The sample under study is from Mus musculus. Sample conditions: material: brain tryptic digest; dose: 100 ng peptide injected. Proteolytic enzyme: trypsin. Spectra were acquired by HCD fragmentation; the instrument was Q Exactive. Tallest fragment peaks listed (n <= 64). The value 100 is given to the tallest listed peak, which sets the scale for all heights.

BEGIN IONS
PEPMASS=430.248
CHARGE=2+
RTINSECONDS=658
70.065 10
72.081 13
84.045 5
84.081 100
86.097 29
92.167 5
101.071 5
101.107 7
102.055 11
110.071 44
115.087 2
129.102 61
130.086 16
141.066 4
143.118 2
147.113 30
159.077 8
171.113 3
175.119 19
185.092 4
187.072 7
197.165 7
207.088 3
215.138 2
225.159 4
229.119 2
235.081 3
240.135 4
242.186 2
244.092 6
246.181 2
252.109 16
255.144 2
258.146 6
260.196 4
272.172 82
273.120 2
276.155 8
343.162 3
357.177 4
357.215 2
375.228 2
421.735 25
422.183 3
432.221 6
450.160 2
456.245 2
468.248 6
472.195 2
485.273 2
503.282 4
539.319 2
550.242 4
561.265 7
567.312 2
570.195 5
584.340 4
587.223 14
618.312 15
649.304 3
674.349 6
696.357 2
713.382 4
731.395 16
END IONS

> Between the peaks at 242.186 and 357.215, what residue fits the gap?
Gap of 115.029 observed, consistent with residue mass 115.027 for aspartate (D).

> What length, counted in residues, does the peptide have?
The peptide has 7 residues.

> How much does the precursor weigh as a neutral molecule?
Neutral mass = 2 × (m/z − 1.00728) = 858.481 Da.

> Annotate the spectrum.
147.113: y1 +K
276.155: y2 +E
375.228: y3 +V
503.282: y4 +Q
618.312: y5 +D
731.395: y6 +L
242.186: b2 +KL
357.215: b3 +D
485.273: b4 +Q
584.340: b5 +V
713.382: b6 +E
129.102: y1-H2O
130.086: y1-NH3
258.146: y2-H2O
225.159: b2-NH3
468.248: b4-NH3
567.312: b5-NH3
696.357: b6-NH3
101.107: a1
421.735: precursor-NH3++
343.162: int. DQV
357.177: int. LDQ
456.245: int. LDQV
72.081: imm V
84.045: imm E-H2O
84.081: imm K-NH3
86.097: imm L/I
101.071: imm Q
102.055: imm E

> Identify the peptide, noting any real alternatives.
{"KLDQVEK": 0.99}

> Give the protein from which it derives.
ATP synthase peripheral stalk subunit OSCP, mitochondrial (Atp5po, Q9DB20), residues 54 to 60.

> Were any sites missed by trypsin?
Missed sites: 1, after K1.

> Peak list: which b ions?
b2, b3, b4, b5 and b6.

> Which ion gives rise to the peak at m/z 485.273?
mz=485.273; ion=b4; description=the first 4 residues (KLDQ), charge 1+